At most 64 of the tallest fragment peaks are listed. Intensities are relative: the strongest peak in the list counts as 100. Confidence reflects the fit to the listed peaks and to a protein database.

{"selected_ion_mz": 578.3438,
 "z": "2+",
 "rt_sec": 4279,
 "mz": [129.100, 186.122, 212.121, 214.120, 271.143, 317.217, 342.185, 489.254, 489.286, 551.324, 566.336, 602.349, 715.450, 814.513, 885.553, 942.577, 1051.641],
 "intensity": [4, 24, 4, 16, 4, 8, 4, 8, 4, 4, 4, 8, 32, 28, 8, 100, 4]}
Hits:
1. NVGAVLLGDGLK (prob. 0.90)
Mods: none
Formula: C51H90N14O16
Calculated mass: 1154.6659 Da
Matched intensity: 88%
Backbone bonds with an ion: 6 of 11
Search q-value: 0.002
Protein match: ATP synthase subunit alpha, chloroplastic (atpA, P26526)
Protein positions: 71-82
Precursor neutral mass: 1154.673 Da
Order not shown by the fragments: N1-V2, L7-D9, G10-K12
Fragment annotation: 317.217 [y3 +GLK], 602.349 [y6 +LGD], 715.450 [y7 +L], 814.513 [y8 +V], 885.553 [y9 +A], 942.577 [y10 +G], 214.120 [b2 +NV], 271.143 [b3 +G], 342.185 [b4 +A], 186.122 [a2]

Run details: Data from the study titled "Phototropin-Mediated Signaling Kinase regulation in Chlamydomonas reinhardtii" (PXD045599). Origin (species): Chlamydomonas reinhardtii. The digesting enzyme was trypsin. Instrument used: TripleTOF 5600.